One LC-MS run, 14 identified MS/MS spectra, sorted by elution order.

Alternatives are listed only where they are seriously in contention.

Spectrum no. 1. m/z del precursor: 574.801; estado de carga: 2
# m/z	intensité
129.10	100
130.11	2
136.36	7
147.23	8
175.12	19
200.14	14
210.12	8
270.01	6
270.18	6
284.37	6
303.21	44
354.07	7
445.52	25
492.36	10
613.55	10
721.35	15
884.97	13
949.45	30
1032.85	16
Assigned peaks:
  175.12 y1
  200.14 b2
  303.21 y2
  721.35 y6
  949.45 y8
Peptide: AKLDTSDDKR
Confidence: very likely, 90%
Mods: none

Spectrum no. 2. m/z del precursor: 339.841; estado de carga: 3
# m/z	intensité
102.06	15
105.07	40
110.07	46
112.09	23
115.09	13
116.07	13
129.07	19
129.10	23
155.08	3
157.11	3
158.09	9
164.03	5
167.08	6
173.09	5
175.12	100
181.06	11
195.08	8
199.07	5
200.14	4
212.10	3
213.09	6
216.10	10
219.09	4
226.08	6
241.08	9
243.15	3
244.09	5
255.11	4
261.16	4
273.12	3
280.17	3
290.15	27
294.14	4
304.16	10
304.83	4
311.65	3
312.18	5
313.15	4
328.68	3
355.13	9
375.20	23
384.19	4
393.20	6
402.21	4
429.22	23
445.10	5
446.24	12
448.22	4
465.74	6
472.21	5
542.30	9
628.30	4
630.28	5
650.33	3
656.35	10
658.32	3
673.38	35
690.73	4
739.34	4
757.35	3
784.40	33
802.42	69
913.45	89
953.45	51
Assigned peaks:
  102.06 imm E
  112.09 imm R-NH3
  157.11 y1-H2O
  158.09 y1-NH3
  175.12 y1
  199.07 b2-NH3
  216.10 b2
  226.08 int(EN-H2O)
  244.09 int(EN)
  273.12 y2-NH3
  280.17 y4 2+
  290.15 y2
  328.68 y5-NH3 2+
  393.20 y6-NH3 2+
  429.22 y3-NH3
  465.74 y7 2+
  542.30 y4-NH3
  656.35 y5-NH3
  673.38 y5
  784.40 y6-H2O
  802.42 y6
  913.45 y7-NH3
Peptide: SQENLRDR
Confidence: near certain, 99%
Mods: none

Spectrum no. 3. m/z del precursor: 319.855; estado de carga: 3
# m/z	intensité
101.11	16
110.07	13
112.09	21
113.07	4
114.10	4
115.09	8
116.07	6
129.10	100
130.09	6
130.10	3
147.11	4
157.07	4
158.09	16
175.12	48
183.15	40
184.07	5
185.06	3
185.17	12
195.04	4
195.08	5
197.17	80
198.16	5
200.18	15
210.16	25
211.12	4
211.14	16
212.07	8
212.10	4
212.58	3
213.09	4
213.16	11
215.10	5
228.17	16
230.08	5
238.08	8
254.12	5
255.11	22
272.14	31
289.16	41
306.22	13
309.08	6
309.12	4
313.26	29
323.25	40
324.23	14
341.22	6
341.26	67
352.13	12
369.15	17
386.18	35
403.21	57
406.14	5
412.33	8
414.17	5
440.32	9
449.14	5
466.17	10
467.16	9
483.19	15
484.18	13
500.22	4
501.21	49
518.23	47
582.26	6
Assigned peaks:
  101.11 a1
  112.09 imm R-NH3
  158.09 y1-NH3
  175.12 y1
  185.17 int(VL-CO)
  200.18 a2
  210.16 b2-H2O
  211.14 b2-NH3
  213.16 int(VL)
  215.10 int(VD)
  228.17 b2
  230.08 int(DN)
  272.14 y2-NH3
  289.16 y2
  313.26 a3
  323.25 b3-H2O
  324.23 b3-NH3
  341.26 b3
  386.18 y3-NH3
  403.21 y3
  412.33 a4
  440.32 b4
  500.22 y4-H2O
  501.21 y4-NH3
  518.23 y4
Peptide: KVLVDNNR
Confidence: near certain, 99%
Mods: none

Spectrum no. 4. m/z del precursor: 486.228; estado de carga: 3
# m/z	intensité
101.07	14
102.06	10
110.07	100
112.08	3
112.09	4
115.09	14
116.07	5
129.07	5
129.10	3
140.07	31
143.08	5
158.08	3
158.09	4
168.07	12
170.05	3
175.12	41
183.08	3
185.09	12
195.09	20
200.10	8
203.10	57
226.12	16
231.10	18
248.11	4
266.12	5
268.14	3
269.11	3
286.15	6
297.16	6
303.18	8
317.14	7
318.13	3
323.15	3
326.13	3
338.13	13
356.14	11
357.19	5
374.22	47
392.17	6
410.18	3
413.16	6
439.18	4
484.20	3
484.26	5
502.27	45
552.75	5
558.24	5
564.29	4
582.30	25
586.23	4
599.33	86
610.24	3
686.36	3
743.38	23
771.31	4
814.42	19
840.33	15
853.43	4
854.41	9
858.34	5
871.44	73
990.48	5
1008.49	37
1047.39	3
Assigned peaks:
  101.07 imm Q
  102.06 imm E
  110.07 imm H
  112.09 imm R-NH3
  129.07 int(GA)
  158.09 y1-NH3
  175.12 y1
  185.09 int(SP)
  195.09 int(HG)
  200.10 int(QA)
  203.10 a2
  226.12 int(PQ)
  231.10 b2
  266.12 int(HGA)
  269.11 int(MH)
  286.15 y2-NH3
  297.16 int(PQA)
  303.18 y2
  318.13 b3
  323.15 int(HGAG)
  326.13 int(MHG)
  338.13 int(SMH-H2O)
  356.14 int(SMH)
  357.19 y3-NH3
  374.22 y3
  413.16 int(SMHG)
  484.26 y4-H2O
  502.27 y4
  558.24 a5
  582.30 y5-NH3
  586.23 b5
  599.33 y5
  686.36 y6
  743.38 y7
  771.31 b8
  814.42 y8
  840.33 b9-H2O
  853.43 y9-H2O
  854.41 y9-NH3
  858.34 b9
  871.44 y9
  990.48 y10-H2O
  1008.49 y10
Peptide: TESMHGAGSPQAQR
Confidence: near certain, 99%
Mods: none

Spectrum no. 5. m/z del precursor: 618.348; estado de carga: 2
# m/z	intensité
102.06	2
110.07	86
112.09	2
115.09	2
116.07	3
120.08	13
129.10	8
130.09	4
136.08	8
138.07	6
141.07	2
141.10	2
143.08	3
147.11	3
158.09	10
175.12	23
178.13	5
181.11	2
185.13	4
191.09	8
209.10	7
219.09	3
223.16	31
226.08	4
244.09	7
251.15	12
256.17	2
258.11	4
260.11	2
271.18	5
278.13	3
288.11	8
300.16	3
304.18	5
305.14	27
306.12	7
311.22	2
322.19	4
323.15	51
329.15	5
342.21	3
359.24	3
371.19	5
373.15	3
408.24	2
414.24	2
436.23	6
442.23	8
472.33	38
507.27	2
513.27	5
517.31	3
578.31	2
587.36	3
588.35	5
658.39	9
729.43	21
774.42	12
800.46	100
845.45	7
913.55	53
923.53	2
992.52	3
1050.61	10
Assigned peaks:
  110.07 imm H
  112.09 imm R-NH3
  115.09 int(AA-CO)
  143.08 int(AA)
  158.09 a2
  175.12 y1
  181.11 int(AH-CO)
  185.13 int(IA)
  209.10 int(AH)
  223.16 int(HI-CO)
  251.15 int(HI)
  256.17 int(IAA)
  258.11 int(AAD)
  271.18 y2-NH3
  300.16 int(ADL)
  305.14 b3-H2O
  306.12 b3-NH3
  322.19 int(AHI)
  323.15 b3
  329.15 int(AAAD)
  342.21 y3-NH3
  359.24 y3
  371.19 int(AADL)
  408.24 a4
  436.23 b4
  472.33 y4
  507.27 b5
  578.31 b6
  587.36 y5
  658.39 y6
  729.43 y7
  800.46 y8
  913.55 y9
  1050.61 y10
Peptide: NAHIAAADLALR
Confidence: near certain, 99%
Mods: none

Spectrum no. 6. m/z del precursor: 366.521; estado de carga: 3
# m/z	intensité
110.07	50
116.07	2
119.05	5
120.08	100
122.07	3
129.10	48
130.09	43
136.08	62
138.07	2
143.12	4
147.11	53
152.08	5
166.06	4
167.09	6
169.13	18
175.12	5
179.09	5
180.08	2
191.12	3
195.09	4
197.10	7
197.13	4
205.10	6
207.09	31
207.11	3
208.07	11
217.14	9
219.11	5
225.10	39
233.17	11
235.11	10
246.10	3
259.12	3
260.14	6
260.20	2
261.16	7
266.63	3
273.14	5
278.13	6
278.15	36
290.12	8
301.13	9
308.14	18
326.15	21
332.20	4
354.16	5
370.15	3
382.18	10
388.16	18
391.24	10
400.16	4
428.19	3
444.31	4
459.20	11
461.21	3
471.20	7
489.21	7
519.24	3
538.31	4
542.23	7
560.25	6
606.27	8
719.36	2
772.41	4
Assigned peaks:
  110.07 imm H
  120.08 imm F
  129.10 y1-H2O
  130.09 y1-NH3
  136.08 imm Y
  147.11 y1
  191.12 int(AF-CO)
  197.10 int(SH-CO)
  207.09 int(SH-H2O)
  207.11 int(YA-CO)
  219.11 int(AF)
  225.10 int(SH)
  233.17 int(FL-CO)
  235.11 int(YA)
  260.14 y2-H2O
  261.16 int(FL)
  273.14 int(HY-CO)
  278.15 y2
  301.13 int(HY)
  308.14 b3-H2O
  326.15 b3
  332.20 int(AFL)
  354.16 b6 2+
  370.15 int(SHY-H2O)
  382.18 int(YAF)
  388.16 int(SHY)
  391.24 y3
  459.20 int(SHYA)
  461.21 a4
  471.20 b4-H2O
  489.21 b4
  519.24 int(HYAF)
  538.31 y4
  542.23 b5-H2O
  560.25 b5
  772.41 y6
Peptide: TSHYAFLMK
Confidence: near certain, 99%
Mods: none

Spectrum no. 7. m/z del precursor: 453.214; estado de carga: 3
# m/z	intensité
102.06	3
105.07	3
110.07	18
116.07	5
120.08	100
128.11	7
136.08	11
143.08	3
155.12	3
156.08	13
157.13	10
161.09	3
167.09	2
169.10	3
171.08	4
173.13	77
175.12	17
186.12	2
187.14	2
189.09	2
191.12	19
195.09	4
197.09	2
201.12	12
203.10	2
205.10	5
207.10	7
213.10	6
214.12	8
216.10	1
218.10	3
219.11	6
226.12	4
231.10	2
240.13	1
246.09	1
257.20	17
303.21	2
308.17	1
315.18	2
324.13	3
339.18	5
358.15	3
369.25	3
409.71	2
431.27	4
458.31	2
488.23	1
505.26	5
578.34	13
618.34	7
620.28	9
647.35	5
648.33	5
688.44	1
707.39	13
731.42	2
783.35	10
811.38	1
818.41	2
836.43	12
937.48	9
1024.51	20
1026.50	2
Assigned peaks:
  136.08 imm Y
  173.13 a2
  175.12 y1
  201.12 b2
  488.23 y4-NH3
  505.26 y4
  620.28 y5
  783.35 y6
Peptide: SLMDKYDQMAR
Confidence: near certain, 99%
Mods: none
Another precursor seems to contribute: FALSTEEFQKR, 3+, precursor 452.57. Ions: b2 219.11, y2 303.21, y3 431.27, y4 578.34, y5 707.39, y6 836.43, y7 937.48, y8 1024.51

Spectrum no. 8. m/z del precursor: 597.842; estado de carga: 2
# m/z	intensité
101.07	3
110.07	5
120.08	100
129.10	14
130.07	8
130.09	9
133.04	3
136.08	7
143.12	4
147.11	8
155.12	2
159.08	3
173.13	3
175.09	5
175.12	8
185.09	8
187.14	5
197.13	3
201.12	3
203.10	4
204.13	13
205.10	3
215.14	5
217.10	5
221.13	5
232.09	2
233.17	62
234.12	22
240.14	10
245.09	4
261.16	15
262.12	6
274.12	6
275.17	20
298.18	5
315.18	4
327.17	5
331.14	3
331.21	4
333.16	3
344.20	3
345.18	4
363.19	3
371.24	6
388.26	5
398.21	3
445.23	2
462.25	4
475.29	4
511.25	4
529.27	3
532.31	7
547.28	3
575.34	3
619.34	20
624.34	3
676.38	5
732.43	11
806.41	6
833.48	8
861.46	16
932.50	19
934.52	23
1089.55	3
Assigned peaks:
  120.08 imm F
  129.10 y1-H2O
  130.09 y1-NH3
  147.11 y1
  173.13 int(LS-CO)
  185.09 int(TT-H2O)
  187.14 int(IT-CO)
  197.13 int(IT-H2O)
  201.12 int(LS)
  203.10 int(TT)
  204.13 y2
  215.14 int(IT)
  232.09 int(SGS)
  233.17 a2
  261.16 b2
  275.17 y3
  344.20 b3-H2O
  345.18 int(LSGS)
  388.26 y4
  475.29 y5
  532.31 y6
  619.34 y7
  732.43 y8
  833.48 y9
  934.52 y10
Peptide: FITTLSGSIAGK
Confidence: near certain, 99%
Mods: none
Another precursor seems to contribute: NFAGQTLMGVR, 2+, precursor 597.31. Ions: y1 175.12, b2 262.12, y3 331.21, b3 333.16, y4 462.25, y5 575.34, y6 676.38, y8 861.46, y9 932.50

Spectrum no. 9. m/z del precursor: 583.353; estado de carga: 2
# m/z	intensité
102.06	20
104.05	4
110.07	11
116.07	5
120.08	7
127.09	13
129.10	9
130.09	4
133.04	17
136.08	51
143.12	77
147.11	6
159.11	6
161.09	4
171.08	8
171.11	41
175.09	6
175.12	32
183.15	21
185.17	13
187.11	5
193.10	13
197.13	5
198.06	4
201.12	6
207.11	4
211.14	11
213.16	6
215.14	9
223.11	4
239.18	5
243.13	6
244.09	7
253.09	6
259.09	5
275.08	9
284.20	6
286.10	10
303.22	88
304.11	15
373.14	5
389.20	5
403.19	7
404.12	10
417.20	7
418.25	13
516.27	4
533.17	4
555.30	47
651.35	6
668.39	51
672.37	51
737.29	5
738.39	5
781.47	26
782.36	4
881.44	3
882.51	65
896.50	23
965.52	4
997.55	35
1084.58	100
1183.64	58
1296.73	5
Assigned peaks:
  102.06 imm E
  143.12 a2
  171.11 b2
  175.12 y1
  284.20 b3
  672.37 y6
  882.51 y8
Peptide: VAIPLPSEAIR
Confidence: very likely, 90%
Mods: none
Another precursor seems to contribute: GILGYC[Carbamidomethyl]NEEIVSTDIIHDKR, 4+, precursor 583.80. Ions: y2 303.22, y4 555.30, y5 668.39, y6 781.47, y7 896.50, y8 997.55, y9 1084.58, y10 1183.64, y11 1296.73

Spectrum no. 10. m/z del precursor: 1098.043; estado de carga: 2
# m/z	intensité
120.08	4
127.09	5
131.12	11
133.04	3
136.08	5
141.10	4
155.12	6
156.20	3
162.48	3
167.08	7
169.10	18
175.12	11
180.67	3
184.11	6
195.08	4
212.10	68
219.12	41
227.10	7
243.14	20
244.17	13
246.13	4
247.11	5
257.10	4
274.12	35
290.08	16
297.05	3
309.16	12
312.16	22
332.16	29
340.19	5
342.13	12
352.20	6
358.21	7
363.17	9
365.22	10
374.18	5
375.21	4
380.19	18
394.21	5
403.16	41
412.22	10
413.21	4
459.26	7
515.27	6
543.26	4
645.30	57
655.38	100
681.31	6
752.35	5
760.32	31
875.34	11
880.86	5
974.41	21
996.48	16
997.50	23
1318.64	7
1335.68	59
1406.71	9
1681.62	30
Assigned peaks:
  136.08 imm Y
  219.12 a2
  244.17 y2
  247.11 b2
  309.16 int(PNP)
  312.16 int(DPV)
  332.16 int(PAY)
  340.19 int(PEL)
  342.13 int(PED)
  358.21 y3
  380.19 int(PNPA)
  394.21 b4-CH4SO
  412.22 int(PVTN)
  459.26 y4
  543.26 int(PNPAY)
  655.38 y6
  681.31 int(PELPED)
  996.48 y9
  1318.64 y12-NH3
  1335.68 y12
  1406.71 y13
Peptide: M[Oxidation]VPNPAYAPELPEDPVTNPK
Confidence: very likely, 90%
Mods: oxidation on M1

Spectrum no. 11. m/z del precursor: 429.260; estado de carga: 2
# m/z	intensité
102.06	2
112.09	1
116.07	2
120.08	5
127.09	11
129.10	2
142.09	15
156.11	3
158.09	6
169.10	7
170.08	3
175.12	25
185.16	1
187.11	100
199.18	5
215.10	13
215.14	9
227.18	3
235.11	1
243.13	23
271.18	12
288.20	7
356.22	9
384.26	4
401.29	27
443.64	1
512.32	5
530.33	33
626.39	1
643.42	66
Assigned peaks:
  102.06 imm E
  112.09 imm R-NH3
  158.09 y1-NH3
  175.12 y1
  187.11 a2
  199.18 int(LI-CO)
  215.10 b2
  215.14 int(LE-CO)
  227.18 int(LI)
  243.13 int(LE)
  271.18 y2-NH3
  288.20 y2
  356.22 int(LEL)
  384.26 y3-NH3
  401.29 y3
  512.32 y4-H2O
  530.33 y4
  626.39 y5-NH3
  643.42 y5
Peptide: DVLELIR
Confidence: near certain, 98%
Mods: none

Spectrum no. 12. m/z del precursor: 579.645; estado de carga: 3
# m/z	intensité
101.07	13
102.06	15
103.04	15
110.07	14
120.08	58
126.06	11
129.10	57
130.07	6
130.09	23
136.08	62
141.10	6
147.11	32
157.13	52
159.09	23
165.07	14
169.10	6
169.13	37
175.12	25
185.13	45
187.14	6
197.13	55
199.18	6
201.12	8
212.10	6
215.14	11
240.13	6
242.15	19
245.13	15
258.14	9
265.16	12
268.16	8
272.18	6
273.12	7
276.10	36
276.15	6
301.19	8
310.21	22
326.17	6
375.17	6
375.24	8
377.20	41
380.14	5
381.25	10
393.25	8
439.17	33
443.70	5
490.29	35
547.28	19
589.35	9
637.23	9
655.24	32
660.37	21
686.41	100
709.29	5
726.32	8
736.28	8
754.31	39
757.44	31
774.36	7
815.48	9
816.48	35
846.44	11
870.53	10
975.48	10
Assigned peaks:
  101.07 imm Q
  102.06 imm E
  129.10 y1-H2O
  130.07 y2-NH3 2+
  130.09 y1-NH3
  136.08 imm Y
  141.10 int(AP-CO)
  147.11 y1
  157.13 int(IA-CO)
  169.10 int(AP)
  169.13 int(PV-CO)
  185.13 int(IA)
  187.14 int(LT-CO)
  197.13 int(PV)
  212.10 b2-CH4SO
  215.14 int(LT)
  258.14 y2-H2O
  268.16 int(APV)
  276.10 b2
  276.15 y2
  310.21 int(PVL)
  375.17 b3-CH4SO
  377.20 y3
  380.14 int(YTD)
  381.25 int(IAPV)
  439.17 b3
  490.29 y4
  589.35 y5
  637.23 b5-H2O
  655.24 b5
  686.41 y6
  726.32 a6
  736.28 b6-H2O
  754.31 b6
  757.44 y7
  870.53 y8
Peptide: M[Oxidation]QYTDVIIAPVLTEK
Confidence: near certain, 99%
Mods: oxidation on M1

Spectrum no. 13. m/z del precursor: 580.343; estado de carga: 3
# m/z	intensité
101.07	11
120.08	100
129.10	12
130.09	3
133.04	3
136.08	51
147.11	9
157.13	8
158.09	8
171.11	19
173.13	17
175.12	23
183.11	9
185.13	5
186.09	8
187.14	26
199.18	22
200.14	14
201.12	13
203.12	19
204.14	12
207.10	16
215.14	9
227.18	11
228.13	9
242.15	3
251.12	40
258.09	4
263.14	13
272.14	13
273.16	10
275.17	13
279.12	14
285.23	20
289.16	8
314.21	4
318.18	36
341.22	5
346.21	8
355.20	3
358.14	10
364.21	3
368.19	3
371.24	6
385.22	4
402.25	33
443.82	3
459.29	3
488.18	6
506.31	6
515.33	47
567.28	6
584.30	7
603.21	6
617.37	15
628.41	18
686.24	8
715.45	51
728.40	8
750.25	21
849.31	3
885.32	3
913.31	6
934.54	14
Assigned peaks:
  101.07 imm Q
  129.10 y1-H2O
  130.09 y1-NH3
  147.11 y1
  199.18 a2
  204.14 y2
  227.18 b2
  275.17 y3
  341.22 b3
  346.21 y4
  364.21 y8-H2O 2+
  459.29 y5
  567.28 b6-NH3
  584.30 b6
  617.37 y7
  728.40 y8-NH3
Peptide: LLNAGDILALQGTLAAGK
Confidence: very likely, 90%
Mods: none
Another precursor seems to contribute: M[Oxidation]PC[Carbamidomethyl]TEDYLSLILNR, 3+, precursor 580.95. Ions: y1 175.12, y2 289.16, y3 402.25, y4 515.33, y5 628.41, y6 715.45, b6 750.25, b7 913.31

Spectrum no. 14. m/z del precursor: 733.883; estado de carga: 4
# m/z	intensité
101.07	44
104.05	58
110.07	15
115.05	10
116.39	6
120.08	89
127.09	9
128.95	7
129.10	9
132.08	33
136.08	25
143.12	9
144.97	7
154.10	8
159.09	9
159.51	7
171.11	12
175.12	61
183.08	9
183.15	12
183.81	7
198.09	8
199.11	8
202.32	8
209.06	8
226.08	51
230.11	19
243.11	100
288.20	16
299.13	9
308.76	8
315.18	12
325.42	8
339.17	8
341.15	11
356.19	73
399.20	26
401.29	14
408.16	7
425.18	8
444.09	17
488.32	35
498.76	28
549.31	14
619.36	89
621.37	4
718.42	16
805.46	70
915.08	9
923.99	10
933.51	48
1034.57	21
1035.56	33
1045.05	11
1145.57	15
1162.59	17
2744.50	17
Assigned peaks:
  101.07 imm Q
  104.05 imm M
  175.12 y1
  226.08 b2-NH3
  230.11 int(TQ)
  243.11 b2
  288.20 y2
  339.17 b3-NH3
  356.19 b3
  401.29 y3
  488.32 y4
  619.36 y5
  718.42 y6
  805.46 y7
  933.51 y8
  1034.57 y9
  1145.57 b11
Peptide: NQILTQSGTAMLAQANQQTQSVMSLLR
Confidence: very likely, 90%
Mods: none

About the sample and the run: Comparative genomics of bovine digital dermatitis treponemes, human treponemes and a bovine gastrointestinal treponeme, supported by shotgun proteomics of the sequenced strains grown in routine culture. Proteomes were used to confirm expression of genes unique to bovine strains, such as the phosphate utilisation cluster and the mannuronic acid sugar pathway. Cell pellets lysed in SDS/DTT with heating and sonication, FASP digestion with trypsin, desalted; nanoLC on a 50 cm C18 column with a 90 min gradient; Q Exactive data-dependent top-10 HCD. Experimental condition: material: cell pellet. The digesting enzyme was trypsin. MS used: Q Exactive.